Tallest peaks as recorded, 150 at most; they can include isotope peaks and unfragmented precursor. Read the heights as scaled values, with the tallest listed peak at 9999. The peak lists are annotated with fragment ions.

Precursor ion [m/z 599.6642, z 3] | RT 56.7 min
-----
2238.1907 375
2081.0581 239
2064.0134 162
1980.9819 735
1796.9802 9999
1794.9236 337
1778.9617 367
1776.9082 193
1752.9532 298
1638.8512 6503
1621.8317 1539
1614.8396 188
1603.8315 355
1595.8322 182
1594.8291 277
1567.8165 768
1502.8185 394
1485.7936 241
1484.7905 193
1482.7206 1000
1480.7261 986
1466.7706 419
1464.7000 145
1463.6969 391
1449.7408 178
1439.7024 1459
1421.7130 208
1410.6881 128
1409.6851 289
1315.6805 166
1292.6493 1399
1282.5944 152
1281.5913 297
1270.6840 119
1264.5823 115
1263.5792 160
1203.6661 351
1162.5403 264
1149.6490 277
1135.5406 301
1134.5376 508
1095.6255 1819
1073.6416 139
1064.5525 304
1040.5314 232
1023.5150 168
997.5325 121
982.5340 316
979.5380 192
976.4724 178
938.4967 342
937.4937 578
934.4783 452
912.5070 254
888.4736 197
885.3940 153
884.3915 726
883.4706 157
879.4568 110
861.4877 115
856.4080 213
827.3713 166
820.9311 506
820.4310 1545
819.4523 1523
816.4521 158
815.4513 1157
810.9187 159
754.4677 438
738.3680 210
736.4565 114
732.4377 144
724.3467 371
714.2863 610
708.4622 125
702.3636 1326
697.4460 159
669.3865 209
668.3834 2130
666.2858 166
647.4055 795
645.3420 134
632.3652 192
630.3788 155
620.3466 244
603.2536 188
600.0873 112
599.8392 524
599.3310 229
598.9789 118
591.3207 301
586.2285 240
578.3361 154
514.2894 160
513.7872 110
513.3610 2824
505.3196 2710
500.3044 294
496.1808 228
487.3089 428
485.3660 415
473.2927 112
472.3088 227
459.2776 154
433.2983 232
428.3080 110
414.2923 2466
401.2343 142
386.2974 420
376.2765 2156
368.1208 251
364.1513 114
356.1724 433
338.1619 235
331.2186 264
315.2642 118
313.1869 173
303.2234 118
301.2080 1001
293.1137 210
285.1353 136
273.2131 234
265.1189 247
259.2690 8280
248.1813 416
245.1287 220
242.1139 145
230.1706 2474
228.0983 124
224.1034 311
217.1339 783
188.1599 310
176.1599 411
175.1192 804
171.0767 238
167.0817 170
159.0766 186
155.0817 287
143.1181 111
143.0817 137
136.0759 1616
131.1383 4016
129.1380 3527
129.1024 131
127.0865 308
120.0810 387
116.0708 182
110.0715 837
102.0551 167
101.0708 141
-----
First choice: no reliable match
Precursor neutral mass: 1795.971 Da

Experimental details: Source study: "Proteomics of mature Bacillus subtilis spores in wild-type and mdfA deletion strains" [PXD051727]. In terms of species, the sample is from Bacillus subtilis PY79. Recorded for this sample: strain: PY79; material: mature spores; extract: high pH reversed-phase peptide fraction; fraction: 2. Digest: trypsin. Note that the instrument was Orbitrap Fusion.